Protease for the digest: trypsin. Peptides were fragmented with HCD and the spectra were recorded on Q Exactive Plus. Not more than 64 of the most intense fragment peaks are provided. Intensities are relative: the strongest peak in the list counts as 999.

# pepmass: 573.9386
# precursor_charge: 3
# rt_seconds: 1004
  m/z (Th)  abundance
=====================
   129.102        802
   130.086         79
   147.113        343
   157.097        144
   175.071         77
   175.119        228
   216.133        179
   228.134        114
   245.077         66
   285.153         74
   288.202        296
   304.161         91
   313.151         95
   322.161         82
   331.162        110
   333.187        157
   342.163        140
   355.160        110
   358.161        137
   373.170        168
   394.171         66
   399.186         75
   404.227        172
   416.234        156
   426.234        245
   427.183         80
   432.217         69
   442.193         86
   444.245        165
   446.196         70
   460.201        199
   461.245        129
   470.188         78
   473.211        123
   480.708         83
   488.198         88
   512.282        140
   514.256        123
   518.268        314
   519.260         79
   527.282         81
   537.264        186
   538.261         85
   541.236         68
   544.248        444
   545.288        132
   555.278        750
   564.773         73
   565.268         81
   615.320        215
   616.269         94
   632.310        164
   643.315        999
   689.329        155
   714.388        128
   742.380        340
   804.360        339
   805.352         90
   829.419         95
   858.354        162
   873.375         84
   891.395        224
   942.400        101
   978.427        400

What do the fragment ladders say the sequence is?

The precursor at m/z 573.9386 with charge 3+ has a neutral mass of 1718.794 Da.

y series, read from the C-terminus, starting from water plus a proton (19.018):
y1 175.119: +156.101 = R
y3 333.187: +158.068 = maybe A + S, or G + T; order not shown
y4 404.227: +71.040 = A
y5 461.245: +57.018 = G
y6 518.268: +57.023 = G
y7 632.310: +114.042 = N
y8 689.329: +57.019 = G
y9 804.360: +115.031 = tentatively D
y10 891.395: +87.035 = S
y11 978.427: +87.032 = S
Taking the last y ion from MH+ leaves 741.37 = a gap, left open

The b-ion series, read from the N-terminus, with a start of 1.007 (one proton):
b(n) 473.211: +472.204 = a gap, left open
b(n) 544.248: +71.037 = A
b(n) 643.315: +99.067 = V
b(n) 742.380: +99.065 = V
b(n) 829.419: +87.039 = S

Result: {472.204}AVVSS{115.031}GNGGA{158.068}R, incomplete where a mass is shown.

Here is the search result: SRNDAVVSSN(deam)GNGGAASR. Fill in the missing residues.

Gap 472.204 -> SRND (472.203)
Gap 115.031 -> N(deam) (115.027)
Gap 158.068 -> AS (158.069)
The peptide's calculated mass is 1718.793 Da.

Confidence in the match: very high
Annotation: internal SS 175.071 | y1 175.119 | b6-H2O(2+) 313.151 | b6(2+) 322.161 | y3 333.187 | y9-NH3(2+) 394.171 | y4 404.227 | y10(2+) 446.196 | y5 461.245 | b4 473.211 | y11-H2O(2+) 480.708 | y6 518.268 | b5 544.248 | a6 615.320 | y7 632.310 | b6 643.315 | y8 689.329 | a7 714.388 | b7 742.380 | y9 804.360 | b8 829.419 | y10-H2O 873.375 | y10 891.395 | y11 978.427